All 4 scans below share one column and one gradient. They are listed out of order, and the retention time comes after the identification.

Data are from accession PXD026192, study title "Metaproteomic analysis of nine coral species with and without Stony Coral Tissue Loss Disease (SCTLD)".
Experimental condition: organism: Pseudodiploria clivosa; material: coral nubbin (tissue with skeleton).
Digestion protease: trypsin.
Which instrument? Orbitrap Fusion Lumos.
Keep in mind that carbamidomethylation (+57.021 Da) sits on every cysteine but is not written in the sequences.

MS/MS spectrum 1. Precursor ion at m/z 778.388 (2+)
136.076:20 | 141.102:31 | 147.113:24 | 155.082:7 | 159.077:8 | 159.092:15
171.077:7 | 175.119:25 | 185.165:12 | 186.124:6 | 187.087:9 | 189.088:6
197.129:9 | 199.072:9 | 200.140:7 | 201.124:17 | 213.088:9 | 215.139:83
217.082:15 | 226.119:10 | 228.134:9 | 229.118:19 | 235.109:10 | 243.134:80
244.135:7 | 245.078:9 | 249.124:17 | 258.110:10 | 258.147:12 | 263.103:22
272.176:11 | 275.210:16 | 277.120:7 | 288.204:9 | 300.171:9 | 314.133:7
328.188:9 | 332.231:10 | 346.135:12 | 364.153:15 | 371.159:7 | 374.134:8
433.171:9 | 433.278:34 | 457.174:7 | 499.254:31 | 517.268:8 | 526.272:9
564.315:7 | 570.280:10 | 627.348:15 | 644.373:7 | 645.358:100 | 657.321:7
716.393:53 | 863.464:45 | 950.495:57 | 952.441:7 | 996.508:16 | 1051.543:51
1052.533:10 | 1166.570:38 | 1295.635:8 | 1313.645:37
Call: LEFDTSFAPN(+0.98)TGKK
Estimated confidence: 98%
Alternatives: none
Assigned peaks:
147.11	y1
275.21	y2
332.23	y3
433.28	y4
645.36	y6
716.39	y7
863.46	y8
950.50	y9
1051.54	y10
526.27	y10^2
1166.57	y11
1313.65	y12
657.32	y12^2
243.13	b2
627.35	y6-H2O
517.27	y10-H2O^2
1295.64	y12-H2O
215.14	a2
159.08	int TG
171.08	int TS-H2O
186.12	int GK
189.09	int TS
199.07	int DT-H2O
213.09	int PN(+0.98)
217.08	int DT
235.11	int SF
249.12	int EF-CO
263.10	int FD
277.12	int EF
314.13	int PN(+0.98)T
364.15	int FDT
371.16	int PN(+0.98)TG
499.25	int PN(+0.98)TGK
RT: 41.4 min

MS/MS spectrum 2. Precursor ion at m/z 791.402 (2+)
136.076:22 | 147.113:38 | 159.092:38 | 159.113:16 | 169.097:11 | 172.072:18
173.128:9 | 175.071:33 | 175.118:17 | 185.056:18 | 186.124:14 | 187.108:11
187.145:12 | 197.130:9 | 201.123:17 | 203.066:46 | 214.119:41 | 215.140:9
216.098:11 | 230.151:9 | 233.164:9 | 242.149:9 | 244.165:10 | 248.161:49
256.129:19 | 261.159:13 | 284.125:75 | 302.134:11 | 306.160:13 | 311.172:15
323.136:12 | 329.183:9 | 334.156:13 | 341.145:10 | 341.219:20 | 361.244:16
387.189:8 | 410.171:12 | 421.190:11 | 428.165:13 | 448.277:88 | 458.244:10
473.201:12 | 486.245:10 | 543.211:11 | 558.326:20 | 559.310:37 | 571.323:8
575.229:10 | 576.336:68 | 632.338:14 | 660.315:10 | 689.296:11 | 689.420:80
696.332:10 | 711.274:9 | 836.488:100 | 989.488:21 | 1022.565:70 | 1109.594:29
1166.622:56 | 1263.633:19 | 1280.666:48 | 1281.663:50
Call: N(+0.98)SVNGSWFIQSLTK
Estimated confidence: 98%
Alternatives: none
Assigned peaks:
147.11	y1
248.16	y2
361.24	y3
448.28	y4
576.34	y5
689.42	y6
836.49	y7
1022.57	y8
1109.59	y9
1166.62	y10
1280.67	y11
203.07	b2
302.13	b3
473.20	b5
230.15	y2-H2O
558.33	y5-H2O
559.31	y5-NH3
1263.63	y11-NH3
185.06	b2-H2O
284.13	b3-H2O
543.21	b6-NH3
175.07	a2
159.11	int SV-CO
169.10	int SV-H2O
172.07	int NG
173.13	int SL-CO
186.12	int VN-CO
187.11	int SV
187.15	int LT-CO
197.13	int LT-H2O
201.12	int SL
214.12	int VN
215.14	int LT
216.10	int QS
233.16	int FI-CO
242.15	int IQ
261.16	int FI
306.16	int WF-CO
311.17	int IQS-H2O
329.18	int IQS
334.16	int WF
421.19	int SWF
159.09	Imm-W
1281.66	y11 M+1
RT: 60.6 min

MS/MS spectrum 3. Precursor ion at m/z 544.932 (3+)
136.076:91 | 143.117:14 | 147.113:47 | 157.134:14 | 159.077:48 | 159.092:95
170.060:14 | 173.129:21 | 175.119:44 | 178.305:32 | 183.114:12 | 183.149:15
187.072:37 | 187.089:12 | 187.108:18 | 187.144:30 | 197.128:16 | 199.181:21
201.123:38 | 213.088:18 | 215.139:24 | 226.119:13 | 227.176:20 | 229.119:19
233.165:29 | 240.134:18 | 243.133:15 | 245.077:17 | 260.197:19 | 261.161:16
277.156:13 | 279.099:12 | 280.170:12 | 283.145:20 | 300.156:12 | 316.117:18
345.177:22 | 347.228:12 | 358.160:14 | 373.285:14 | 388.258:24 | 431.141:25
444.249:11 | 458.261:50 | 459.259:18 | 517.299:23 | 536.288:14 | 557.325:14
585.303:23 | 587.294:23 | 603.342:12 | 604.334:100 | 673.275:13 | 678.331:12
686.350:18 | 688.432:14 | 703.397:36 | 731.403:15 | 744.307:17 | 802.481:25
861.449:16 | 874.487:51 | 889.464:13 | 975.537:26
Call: DAEDIEAWVSEKLQ
Estimated confidence: 99%
Alternatives: none
Assigned peaks:
388.26	y3
517.30	y4
604.33	y5
703.40	y6
889.46	y7
187.07	b2
316.12	b3
431.14	b4
673.28	b6
744.31	b7
243.13	y2-NH3
587.29	y5-NH3
536.29	y9-H2O^2
159.08	a2
345.18	int SEK
358.16	int EDI
444.25	int VSEK
458.26	int SEKL
159.09	Imm-W
RT: 64.3 min

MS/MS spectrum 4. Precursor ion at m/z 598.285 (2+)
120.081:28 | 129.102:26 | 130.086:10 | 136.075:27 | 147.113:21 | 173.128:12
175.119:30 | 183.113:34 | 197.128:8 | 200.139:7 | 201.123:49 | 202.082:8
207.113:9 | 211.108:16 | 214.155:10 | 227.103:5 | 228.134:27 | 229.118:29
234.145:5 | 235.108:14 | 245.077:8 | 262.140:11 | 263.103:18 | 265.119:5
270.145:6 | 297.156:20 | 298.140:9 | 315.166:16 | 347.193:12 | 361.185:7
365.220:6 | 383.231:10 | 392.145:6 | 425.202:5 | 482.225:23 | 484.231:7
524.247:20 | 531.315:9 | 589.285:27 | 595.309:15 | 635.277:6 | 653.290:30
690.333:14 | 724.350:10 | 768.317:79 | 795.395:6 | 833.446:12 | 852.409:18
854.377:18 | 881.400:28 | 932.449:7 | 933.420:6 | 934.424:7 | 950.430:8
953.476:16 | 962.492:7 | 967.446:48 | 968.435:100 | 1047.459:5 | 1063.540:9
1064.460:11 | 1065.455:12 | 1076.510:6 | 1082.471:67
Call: INSIDEYAN(+0.98)R
Estimated confidence: 98%
Alternatives: none
Assigned peaks:
175.12	y1
361.19	y3
524.25	y4
653.29	y5
768.32	y6
881.40	y7
968.44	y8
1082.47	y9
228.13	b2
315.17	b3
635.28	y5-H2O
950.43	y8-H2O
1064.46	y9-H2O
1065.46	y9-NH3
211.11	b2-NH3
297.16	b3-H2O
298.14	b3-NH3
200.14	a2
173.13	int SI-CO
183.11	int SI-H2O
201.12	int SI
202.08	int NS
207.11	int YA-CO
229.12	int ID
235.11	int YA
245.08	int DE
136.08	Imm-Y
RT: 31.6 min